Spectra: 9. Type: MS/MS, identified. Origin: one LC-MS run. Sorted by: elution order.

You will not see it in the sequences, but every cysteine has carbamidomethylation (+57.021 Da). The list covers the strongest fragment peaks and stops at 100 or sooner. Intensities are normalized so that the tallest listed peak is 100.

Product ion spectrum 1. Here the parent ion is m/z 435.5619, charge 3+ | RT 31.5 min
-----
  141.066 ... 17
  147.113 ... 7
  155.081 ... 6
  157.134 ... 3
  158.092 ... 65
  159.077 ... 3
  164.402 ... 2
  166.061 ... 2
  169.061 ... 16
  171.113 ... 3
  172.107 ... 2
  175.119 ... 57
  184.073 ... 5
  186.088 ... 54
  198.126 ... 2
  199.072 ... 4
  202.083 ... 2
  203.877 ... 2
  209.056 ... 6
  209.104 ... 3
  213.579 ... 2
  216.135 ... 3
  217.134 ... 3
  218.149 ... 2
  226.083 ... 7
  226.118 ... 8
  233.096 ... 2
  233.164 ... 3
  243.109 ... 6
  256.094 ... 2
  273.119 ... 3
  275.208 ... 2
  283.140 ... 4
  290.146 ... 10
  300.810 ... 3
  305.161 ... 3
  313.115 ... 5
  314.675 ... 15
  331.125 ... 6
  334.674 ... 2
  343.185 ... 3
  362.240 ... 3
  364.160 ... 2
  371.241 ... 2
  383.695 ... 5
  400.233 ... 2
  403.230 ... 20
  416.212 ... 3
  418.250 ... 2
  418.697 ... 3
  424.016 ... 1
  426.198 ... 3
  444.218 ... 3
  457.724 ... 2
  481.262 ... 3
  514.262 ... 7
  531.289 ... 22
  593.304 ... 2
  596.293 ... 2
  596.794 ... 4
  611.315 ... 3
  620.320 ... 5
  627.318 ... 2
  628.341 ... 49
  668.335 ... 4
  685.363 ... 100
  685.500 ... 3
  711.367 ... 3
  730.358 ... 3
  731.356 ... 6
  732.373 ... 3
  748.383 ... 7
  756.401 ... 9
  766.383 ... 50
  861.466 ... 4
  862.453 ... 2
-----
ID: IGGSEIQEESKK (almost certain, 99%)
Mods: none | Backbone bonds with an ion: 8 of 11 | Neutral mass: 1303.664 Da
Annotation:
147.11 → y1+
171.11 → b2+
184.07 → internal-GGS-H2O
202.08 → internal-GGS
275.21 → y2+
331.13 → internal-GGSE
362.24 → y3+
426.20 → b5-H2O+
596.29 → y11++
620.32 → y5+
668.34 → b7-NH3+
731.36 → y6-NH3+
748.38 → y6+
861.47 → y7+

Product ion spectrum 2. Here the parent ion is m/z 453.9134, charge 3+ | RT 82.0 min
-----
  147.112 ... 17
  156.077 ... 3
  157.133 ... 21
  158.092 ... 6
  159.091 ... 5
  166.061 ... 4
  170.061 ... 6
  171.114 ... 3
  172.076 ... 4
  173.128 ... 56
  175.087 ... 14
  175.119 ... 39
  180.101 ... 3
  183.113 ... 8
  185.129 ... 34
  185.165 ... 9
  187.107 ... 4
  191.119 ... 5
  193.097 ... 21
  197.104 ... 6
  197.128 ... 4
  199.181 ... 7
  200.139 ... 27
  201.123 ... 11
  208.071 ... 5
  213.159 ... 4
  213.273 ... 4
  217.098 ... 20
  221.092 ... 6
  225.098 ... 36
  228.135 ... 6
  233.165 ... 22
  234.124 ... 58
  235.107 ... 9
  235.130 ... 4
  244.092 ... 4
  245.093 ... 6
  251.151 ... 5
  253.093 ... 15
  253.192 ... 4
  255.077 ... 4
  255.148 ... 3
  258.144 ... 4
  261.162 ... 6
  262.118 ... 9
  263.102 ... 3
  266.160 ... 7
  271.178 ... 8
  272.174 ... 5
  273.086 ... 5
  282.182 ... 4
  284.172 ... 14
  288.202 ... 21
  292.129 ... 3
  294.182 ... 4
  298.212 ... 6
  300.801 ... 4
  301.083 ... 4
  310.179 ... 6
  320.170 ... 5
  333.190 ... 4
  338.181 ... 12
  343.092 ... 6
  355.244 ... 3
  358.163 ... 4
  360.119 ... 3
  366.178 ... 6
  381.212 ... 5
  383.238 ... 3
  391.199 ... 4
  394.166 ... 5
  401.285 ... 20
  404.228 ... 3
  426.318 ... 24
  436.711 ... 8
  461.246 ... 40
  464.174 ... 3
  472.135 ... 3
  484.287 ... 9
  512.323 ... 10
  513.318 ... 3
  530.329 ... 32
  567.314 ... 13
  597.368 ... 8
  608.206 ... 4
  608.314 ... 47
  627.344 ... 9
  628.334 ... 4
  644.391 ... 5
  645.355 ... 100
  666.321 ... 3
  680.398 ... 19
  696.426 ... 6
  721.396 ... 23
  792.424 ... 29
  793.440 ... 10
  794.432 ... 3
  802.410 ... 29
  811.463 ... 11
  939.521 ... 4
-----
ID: SLGYQDVLTVHK (highly likely, 90%)
Mods: none | Backbone bonds with an ion: 9 of 11 | Neutral mass: 1358.718 Da
Annotation:
147.11 → y1+
173.13 → a2+
183.11 → b2-H2O+
201.12 → b2+
258.14 → b3+
266.16 → y2-H2O+
284.17 → y2+
383.24 → y3+
484.29 → y4+
597.37 → y5+
628.33 → y11-NH3++
794.43 → y7-NH3+
811.46 → y7+
939.52 → y8+
Likely also present: NFDEILR/2 at m/z 453.74, with y1+ 175.12, b2+ 262.12, y2+ 288.20, y3+ 401.29, y4+ 530.33, y5+ 645.36, y6+ 792.42

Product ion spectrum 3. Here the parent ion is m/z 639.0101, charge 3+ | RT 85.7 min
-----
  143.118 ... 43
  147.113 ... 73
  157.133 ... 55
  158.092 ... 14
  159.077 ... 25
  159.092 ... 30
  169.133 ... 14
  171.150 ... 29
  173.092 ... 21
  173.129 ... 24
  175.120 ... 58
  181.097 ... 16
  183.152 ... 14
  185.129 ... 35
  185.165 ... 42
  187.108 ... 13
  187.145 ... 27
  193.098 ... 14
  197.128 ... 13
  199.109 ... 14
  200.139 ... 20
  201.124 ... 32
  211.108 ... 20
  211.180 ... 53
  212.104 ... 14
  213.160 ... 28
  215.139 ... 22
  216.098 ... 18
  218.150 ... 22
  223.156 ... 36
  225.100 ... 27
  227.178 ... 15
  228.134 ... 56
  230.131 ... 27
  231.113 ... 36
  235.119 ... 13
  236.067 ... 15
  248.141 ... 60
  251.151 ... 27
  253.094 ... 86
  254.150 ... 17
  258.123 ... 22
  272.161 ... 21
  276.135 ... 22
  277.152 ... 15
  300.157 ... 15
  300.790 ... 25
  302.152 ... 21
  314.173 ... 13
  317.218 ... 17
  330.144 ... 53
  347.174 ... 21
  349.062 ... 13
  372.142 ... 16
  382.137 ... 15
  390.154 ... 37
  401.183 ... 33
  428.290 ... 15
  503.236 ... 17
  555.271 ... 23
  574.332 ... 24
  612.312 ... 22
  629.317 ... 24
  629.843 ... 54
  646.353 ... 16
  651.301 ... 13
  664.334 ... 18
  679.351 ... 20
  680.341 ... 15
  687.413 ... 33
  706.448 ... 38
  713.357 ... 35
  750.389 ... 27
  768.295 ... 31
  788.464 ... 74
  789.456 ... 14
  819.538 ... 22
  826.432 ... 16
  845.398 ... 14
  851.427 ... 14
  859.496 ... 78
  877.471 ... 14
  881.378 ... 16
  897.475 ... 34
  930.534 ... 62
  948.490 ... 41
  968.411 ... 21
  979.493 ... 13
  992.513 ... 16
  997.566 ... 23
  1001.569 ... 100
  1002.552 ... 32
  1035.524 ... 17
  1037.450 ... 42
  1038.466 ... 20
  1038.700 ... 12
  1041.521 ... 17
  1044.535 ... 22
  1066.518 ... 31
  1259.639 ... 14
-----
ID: DHHIVENNHILYLGIK (highly likely, 90%)
Mods: none | Backbone bonds with an ion: 8 of 15 | Neutral mass: 1914.008 Da
Annotation:
147.11 → y1+
225.10 → a2+
253.09 → b2+
317.22 → y3+
372.14 → b3-H2O+
390.15 → b3+
503.24 → b4+
706.45 → y6+
819.54 → y7+
845.40 → b7+

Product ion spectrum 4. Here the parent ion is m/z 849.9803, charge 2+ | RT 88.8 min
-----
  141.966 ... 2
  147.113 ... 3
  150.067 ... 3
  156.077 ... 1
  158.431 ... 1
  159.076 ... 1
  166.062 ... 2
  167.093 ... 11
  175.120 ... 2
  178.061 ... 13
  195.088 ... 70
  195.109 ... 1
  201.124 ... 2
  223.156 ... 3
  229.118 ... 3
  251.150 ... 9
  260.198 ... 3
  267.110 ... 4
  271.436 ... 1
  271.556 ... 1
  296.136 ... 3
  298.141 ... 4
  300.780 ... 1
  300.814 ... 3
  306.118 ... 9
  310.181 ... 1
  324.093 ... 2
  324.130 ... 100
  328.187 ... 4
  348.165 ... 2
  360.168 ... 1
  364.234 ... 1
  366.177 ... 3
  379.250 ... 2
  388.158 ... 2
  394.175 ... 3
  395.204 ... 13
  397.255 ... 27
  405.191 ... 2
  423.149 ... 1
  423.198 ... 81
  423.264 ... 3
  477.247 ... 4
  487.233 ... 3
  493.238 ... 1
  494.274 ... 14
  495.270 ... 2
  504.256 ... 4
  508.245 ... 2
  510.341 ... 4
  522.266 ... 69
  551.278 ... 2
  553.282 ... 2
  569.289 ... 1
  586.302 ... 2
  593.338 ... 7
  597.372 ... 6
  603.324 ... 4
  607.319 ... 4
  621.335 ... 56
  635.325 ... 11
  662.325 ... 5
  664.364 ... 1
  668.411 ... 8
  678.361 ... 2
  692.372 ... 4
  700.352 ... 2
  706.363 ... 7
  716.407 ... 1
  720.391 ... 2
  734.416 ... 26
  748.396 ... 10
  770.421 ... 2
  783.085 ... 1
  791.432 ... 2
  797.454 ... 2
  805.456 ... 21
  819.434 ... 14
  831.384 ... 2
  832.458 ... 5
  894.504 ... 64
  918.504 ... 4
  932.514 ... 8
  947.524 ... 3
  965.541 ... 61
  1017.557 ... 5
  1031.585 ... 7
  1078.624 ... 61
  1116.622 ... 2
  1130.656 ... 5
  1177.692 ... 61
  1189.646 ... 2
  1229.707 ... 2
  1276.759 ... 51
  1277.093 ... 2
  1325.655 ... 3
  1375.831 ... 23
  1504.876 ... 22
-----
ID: GHEVVVIAPEASIHIK (almost certain, 99%)
Mods: none | Backbone bonds with an ion: 14 of 15 | Neutral mass: 1697.946 Da
Annotation:
147.11 → y1+
159.08 → internal-AS
167.09 → a2+
195.09 → b2+
201.12 → internal-SI
223.16 → internal-IH-CO
229.12 → internal-EV
251.15 → internal-IH
260.20 → y2+
267.11 → internal-HE
296.14 → a3+
298.14 → internal-APE
306.12 → b3-H2O+
324.13 → b3+
328.19 → internal-EVV
348.17 → internal-HEV-H2O
364.23 → internal-IHI
366.18 → internal-HEV
395.20 → a4+
397.26 → y3+
405.19 → b4-H2O+
423.20 → b4+
494.27 → a5+
504.26 → b5-H2O+
510.34 → y4+
522.27 → b5+
593.34 → a6+
597.37 → y5+
603.32 → b6-H2O+
621.34 → b6+
668.41 → y6+
716.41 → b7-H2O+
720.39 → b14++
734.42 → b7+
797.45 → y7+
805.46 → b8+
894.50 → y8+
947.52 → y9-H2O+
965.54 → y9+
1078.62 → y10+
1177.69 → y11+
1276.76 → y12+
1375.83 → y13+
1504.88 → y14+

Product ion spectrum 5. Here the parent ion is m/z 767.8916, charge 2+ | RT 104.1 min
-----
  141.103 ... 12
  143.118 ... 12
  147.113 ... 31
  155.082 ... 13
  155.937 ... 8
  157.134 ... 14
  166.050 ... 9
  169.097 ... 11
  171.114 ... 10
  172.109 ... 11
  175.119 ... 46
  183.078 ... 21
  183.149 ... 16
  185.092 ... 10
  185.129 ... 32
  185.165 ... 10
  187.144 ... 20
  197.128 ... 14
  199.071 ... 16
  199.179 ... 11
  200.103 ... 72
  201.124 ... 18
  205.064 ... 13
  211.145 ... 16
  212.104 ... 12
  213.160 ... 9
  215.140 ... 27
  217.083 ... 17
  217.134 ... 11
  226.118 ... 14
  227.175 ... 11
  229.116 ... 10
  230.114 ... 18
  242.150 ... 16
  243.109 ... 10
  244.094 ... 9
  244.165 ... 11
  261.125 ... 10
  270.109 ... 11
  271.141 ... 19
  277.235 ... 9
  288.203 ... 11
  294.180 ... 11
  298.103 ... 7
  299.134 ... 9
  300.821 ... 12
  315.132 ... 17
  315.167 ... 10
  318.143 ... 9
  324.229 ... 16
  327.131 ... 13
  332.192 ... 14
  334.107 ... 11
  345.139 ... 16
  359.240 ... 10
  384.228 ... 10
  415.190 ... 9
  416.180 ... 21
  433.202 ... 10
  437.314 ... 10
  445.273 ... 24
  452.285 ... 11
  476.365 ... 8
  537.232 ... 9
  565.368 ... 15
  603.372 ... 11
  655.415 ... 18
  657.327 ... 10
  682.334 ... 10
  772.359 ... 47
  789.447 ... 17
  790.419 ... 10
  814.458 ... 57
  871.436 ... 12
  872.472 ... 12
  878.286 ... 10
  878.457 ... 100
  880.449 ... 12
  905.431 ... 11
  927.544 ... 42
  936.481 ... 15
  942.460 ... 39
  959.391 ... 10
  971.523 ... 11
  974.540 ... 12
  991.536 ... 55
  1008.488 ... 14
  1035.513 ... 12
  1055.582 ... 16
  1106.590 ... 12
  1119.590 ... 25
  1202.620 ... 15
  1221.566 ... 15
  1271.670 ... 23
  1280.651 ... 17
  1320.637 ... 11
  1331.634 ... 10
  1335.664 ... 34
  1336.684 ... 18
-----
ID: AQDTQIGAM[+15.9949]LMAIR (highly likely, 90%); or AQDTQIGAMLM[+15.9949]AIR (less likely, 10%)
Mods: oxidation on M9 | Backbone bonds with an ion: 9 of 13 | Neutral mass: 1533.769 Da
Annotation (first sequence):
172.11 → a2+
175.12 → y1+
183.08 → b2-NH3+
200.10 → b2+
242.15 → internal-IGA
288.20 → y2+
298.10 → b3-NH3+
315.13 → b3+
327.13 → internal-QDT-H2O
345.14 → internal-QDT
359.24 → y3+
416.18 → b4+
603.37 → y5+
657.33 → b6+
814.46 → y8-CH4SO+
878.46 → y8+
927.54 → y9-CH4SO+
991.54 → y9+
1119.59 → y10+
1202.62 → y11-H2O+
1271.67 → y12-CH4SO+
1335.66 → y12+

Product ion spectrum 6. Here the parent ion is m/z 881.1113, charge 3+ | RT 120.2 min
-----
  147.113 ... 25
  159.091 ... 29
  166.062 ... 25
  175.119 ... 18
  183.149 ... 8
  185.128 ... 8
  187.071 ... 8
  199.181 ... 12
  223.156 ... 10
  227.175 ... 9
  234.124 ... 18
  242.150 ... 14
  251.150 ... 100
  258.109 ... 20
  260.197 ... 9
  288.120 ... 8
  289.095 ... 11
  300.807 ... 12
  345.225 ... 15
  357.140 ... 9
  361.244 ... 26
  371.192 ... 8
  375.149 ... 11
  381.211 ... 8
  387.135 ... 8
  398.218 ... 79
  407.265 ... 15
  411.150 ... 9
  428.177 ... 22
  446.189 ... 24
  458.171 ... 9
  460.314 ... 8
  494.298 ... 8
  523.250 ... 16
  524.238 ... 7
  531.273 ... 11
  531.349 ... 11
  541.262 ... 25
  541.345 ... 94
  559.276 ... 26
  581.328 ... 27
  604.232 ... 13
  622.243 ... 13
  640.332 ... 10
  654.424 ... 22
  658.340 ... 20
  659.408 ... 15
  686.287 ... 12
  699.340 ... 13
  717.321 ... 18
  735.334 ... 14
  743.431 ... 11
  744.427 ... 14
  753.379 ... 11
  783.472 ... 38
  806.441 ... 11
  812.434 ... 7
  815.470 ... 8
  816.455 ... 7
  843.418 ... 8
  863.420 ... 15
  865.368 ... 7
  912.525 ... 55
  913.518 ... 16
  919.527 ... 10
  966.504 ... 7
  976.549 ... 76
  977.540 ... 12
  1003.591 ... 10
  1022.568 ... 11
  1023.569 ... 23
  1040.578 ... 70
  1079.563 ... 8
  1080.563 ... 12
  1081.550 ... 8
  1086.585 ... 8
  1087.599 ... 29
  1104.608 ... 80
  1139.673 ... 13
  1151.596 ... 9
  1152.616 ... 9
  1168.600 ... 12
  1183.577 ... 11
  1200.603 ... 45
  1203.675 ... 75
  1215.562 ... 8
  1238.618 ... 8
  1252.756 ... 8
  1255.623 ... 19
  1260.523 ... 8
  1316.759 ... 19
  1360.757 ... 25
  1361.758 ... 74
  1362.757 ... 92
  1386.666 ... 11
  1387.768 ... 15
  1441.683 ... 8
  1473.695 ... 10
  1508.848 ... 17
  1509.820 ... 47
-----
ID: LLKPECALDQSWCQEELPVAVR (almost certain, 99%)
Mods: only the fixed ones | Backbone bonds with an ion: 12 of 21 | Neutral mass: 2640.312 Da
Annotation:
159.09 → Imm-W
175.12 → y1+
199.18 → a2+
227.18 → b2+
345.23 → y3+
387.14 → internal-PEC
458.17 → internal-PECA
541.35 → y5+
654.42 → y6+
783.47 → y7+
812.43 → b7+
912.53 → y8+
1022.57 → y9-H2O+
1040.58 → y9+
1168.60 → b10+
1183.58 → y10-NH3+
1200.60 → y10+
1238.62 → b11-NH3+
1255.62 → b11+
1386.67 → y11+
1473.70 → y12+
Likely also present: STGEALVQGLM[+15.9949]GAAVTLK/2 at m/z 881.48, with y1+ 147.11, y2+ 260.20, y3+ 361.24, b4+ 375.15, b5+ 446.19, y4+ 460.31, y5+ 531.35, b6+ 559.28, b7+ 658.34, y7+ 659.41, y8+ 806.44, b9+ 843.42, y9+ 919.53, y10+ 976.55, y11+ 1104.61, y12+ 1203.68, y13+ 1316.76

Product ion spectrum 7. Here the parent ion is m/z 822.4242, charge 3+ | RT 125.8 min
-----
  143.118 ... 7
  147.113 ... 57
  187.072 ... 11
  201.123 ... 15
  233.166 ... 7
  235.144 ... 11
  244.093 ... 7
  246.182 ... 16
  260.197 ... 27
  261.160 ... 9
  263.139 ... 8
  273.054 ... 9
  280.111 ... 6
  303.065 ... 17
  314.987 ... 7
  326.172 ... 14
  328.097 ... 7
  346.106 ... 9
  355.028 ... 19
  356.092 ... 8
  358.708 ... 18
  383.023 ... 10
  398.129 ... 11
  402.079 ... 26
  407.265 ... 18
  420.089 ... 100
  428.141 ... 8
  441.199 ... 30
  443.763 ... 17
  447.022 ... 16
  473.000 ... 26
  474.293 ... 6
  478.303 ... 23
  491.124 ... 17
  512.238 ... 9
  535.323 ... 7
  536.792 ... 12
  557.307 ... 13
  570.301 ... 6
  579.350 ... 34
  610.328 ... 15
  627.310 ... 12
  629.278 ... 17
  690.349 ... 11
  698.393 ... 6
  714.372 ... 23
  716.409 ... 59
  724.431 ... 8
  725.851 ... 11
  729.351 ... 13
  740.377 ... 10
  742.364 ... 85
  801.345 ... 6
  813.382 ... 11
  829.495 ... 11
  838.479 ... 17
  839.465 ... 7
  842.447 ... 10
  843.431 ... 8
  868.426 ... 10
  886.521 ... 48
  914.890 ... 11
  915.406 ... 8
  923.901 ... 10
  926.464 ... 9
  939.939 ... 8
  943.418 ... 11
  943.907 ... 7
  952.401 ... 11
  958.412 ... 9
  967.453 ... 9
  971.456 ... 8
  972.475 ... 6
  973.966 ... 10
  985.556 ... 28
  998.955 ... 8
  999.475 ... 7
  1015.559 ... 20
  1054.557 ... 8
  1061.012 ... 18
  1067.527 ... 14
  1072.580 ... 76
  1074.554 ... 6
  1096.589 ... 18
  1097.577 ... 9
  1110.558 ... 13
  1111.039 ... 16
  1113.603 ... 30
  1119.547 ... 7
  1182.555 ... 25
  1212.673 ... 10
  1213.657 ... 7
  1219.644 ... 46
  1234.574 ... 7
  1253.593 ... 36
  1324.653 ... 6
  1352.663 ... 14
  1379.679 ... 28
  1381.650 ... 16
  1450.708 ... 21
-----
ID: DRWGNIPLDDAVQFNHLEVVK (almost certain, 99%)
Mods: none | Backbone bonds with an ion: 14 of 20 | Neutral mass: 2464.251 Da
Annotation:
147.11 → y1+
246.18 → y2+
326.17 → internal-PLD
441.20 → internal-PLDD
474.29 → y4+
512.24 → internal-PLDDA
557.31 → y9++
629.28 → b5+
714.37 → a6+
724.43 → y6+
742.36 → b6+
838.48 → y7+
985.56 → y8+
1061.01 → b18++
1067.53 → b9+
1096.59 → y9-NH3+
1097.58 → y19++
1113.60 → y9+
1182.56 → b10+
1212.67 → y10+
1253.59 → b11+
1352.66 → b12+

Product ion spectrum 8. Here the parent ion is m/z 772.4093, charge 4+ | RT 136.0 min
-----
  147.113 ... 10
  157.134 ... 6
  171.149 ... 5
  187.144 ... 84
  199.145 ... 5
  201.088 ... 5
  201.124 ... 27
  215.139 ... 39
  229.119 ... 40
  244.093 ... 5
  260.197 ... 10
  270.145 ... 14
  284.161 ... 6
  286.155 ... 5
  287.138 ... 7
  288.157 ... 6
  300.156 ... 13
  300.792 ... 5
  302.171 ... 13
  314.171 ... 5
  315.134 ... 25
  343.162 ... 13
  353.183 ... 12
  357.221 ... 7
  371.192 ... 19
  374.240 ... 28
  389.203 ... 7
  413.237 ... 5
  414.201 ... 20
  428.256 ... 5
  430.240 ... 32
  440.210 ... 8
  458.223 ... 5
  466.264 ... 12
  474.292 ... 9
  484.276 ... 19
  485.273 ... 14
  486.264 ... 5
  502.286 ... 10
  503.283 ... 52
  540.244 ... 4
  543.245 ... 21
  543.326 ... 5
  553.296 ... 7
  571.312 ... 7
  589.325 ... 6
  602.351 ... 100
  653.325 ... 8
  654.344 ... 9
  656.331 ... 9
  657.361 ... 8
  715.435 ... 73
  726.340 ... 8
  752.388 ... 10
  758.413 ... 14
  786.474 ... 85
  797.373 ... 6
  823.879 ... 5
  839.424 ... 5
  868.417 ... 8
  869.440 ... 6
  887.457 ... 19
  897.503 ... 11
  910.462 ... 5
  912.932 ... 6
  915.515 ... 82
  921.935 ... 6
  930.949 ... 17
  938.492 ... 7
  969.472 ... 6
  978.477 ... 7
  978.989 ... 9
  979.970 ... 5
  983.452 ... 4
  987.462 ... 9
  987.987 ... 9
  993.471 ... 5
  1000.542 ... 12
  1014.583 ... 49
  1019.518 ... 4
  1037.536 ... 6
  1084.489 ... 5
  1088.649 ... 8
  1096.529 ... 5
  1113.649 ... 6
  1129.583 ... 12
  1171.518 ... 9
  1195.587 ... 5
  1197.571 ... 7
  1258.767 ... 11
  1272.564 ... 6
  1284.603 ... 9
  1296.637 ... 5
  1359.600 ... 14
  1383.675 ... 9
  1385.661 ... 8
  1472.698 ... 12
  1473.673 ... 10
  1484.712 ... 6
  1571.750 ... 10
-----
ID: TLSSLSTSTDAASVVHSTDLVVEAIVENLK (almost certain, 99%)
Mods: none | Backbone bonds with an ion: 17 of 29 | Neutral mass: 3085.608 Da
Annotation:
147.11 → y1+
171.15 → internal-VV-CO
187.14 → a2+
199.15 → internal-VV
201.09 → internal-EA
201.12 → internal-LS
215.14 → b2+
229.12 → internal-DL
244.09 → internal-EN
260.20 → y2+
270.15 → internal-LSS-H2O
284.16 → b3-H2O+
288.16 → internal-LSS
300.16 → internal-VEA
302.17 → b3+
314.17 → internal-EAI
343.16 → internal-VEN
371.19 → b4-H2O+
374.24 → y3+
389.20 → b4+
413.24 → internal-VEAI
474.29 → a5+
484.28 → b5-H2O+
485.27 → y4-H2O+
502.29 → b5+
503.28 → y4+
571.31 → b6-H2O+
589.33 → b6+
602.35 → y5+
715.44 → y6+
786.47 → y7+
897.50 → y8-H2O+
915.52 → y8+
921.94 → b19-H2O++
930.95 → b19++
978.48 → b20-H2O++
993.47 → b10+
1014.58 → y9+
1113.65 → y10+

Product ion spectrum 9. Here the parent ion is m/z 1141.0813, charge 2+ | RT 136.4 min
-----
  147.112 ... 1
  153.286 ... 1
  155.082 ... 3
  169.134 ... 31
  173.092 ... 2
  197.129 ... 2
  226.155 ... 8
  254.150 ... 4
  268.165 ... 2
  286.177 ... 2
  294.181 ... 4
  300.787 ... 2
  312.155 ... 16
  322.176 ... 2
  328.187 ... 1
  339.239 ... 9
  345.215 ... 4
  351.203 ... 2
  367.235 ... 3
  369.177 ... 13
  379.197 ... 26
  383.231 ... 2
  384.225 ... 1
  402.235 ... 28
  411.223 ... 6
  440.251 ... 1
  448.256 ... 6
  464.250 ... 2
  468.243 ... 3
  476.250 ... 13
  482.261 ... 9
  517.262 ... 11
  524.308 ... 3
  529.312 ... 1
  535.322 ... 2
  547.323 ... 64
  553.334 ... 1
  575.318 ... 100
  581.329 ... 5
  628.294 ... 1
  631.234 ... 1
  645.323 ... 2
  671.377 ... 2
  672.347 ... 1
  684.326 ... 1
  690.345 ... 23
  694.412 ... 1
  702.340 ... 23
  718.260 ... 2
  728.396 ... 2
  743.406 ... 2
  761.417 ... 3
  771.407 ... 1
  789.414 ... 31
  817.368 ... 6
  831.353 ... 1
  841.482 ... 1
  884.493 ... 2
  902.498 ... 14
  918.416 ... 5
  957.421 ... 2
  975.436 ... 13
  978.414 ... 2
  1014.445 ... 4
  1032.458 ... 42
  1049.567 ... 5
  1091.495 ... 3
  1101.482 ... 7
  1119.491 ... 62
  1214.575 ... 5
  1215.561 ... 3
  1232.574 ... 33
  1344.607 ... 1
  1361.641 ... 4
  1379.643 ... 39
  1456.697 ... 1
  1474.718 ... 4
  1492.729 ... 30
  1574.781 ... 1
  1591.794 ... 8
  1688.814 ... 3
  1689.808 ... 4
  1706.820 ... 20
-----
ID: [-17.0265]-QPLGPVDVLFLSGGTDGQDGPTK (highly likely, 90%)
Mods: cyclisation to pyroglutamate on the N-terminus | Backbone bonds with an ion: 19 of 22 | Neutral mass: 2280.148 Da
Annotation:
147.11 → y1+
155.08 → internal-GP
169.13 → internal-PV-CO
197.13 → internal-PV
254.15 → internal-GPV
268.17 → internal-PLG
294.18 → a3+
312.16 → internal-PVD
322.18 → b3+
328.19 → y3-NH3+
345.22 → y3+
351.20 → a4+
367.24 → internal-LGPV
369.18 → internal-GPVD
379.20 → b4+
384.23 → y4-H2O+
402.24 → y4+
411.22 → internal-PVDV
448.26 → a5+
476.25 → b5+
517.26 → y5+
524.31 → internal-PVDVL
547.32 → a6+
575.32 → b6+
628.29 → y6-NH3+
645.32 → y6+
671.38 → internal-PVDVLF
684.33 → y7-H2O+
690.35 → b7+
702.34 → y7+
761.42 → a8+
771.41 → b8-H2O+
789.41 → b8+
817.37 → y8+
884.49 → b9-H2O+
902.50 → b9+
918.42 → y9+
957.42 → y10-H2O+
975.44 → y10+
1014.45 → y11-H2O+
1032.46 → y11+
1049.57 → b10+
1101.48 → y12-H2O+
1119.49 → y12+
1214.58 → y13-H2O+
1232.57 → y13+
1361.64 → y14-H2O+
1379.64 → y14+
1474.72 → y15-H2O+
1492.73 → y15+
1574.78 → y16-NH3+
1591.79 → y16+
1688.81 → y17-H2O+
1689.81 → y17-NH3+
1706.82 → y17+

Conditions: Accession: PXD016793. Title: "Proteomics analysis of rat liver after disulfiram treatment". The sample was obtained from Rattus norvegicus. Recorded for this sample: strain: Sprague-Dawley; material: liver; treatment: none (standard diet alone); dose: 0 mg/kg body weight; medium: standard diet; time: 12 weeks. Proteolysis was carried out with trypsin. The instrument was Q Exactive, and the fragmentation method was HCD.